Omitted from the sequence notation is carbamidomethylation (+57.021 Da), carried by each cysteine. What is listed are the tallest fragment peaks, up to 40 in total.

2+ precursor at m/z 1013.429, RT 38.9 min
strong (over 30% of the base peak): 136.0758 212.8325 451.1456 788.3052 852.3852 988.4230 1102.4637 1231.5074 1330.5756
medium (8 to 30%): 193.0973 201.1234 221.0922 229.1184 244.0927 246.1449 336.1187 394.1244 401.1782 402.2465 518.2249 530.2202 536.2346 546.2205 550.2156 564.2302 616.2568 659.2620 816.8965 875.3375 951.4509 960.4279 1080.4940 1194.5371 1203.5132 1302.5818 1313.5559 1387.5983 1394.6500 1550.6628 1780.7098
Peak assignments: 246.14: y3 +IGG | 401.18: b3 +RED | 530.22: b4 +E | 659.26: b5 +E | 788.31: b6 +E | 875.34: b7 +S | 988.42: b8 +L | 1102.46: b9 +N | 1231.51: b10 +E | 616.26: b10²⁺ | 1330.58: b11 +V | 1387.60: b12 +G | 1550.66: b13 +Y | 1780.71: b15 +DD | 1313.56: b11-NH3 | 960.43: a8 | 1203.51: a10 | 1302.58: a11 | 193.10: int GY-CO | 201.12: int SL | 221.09: int GY | 229.12: int EV | 244.09: int NE | 336.12: int GYD | 394.12: int YDD | 451.15: int GYDD | 136.08: immonium Y
Proposed sequence: REDEEESLNEVGYDDIGG, high, 99%
Calculated monoisotopic mass: 2024.8447 Da
Intensity explained: 75%
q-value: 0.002
Measured neutral mass: 2024.843 Da

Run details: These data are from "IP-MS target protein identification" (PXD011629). Recorded for this sample: material: SDS-PAGE gel band of immunoprecipitate; treatment: immunoprecipitation with monoclonal antibody; extract: antibody pull-down, in-gel digest. Digestion was done with trypsin. Precursors were fragmented using HCD.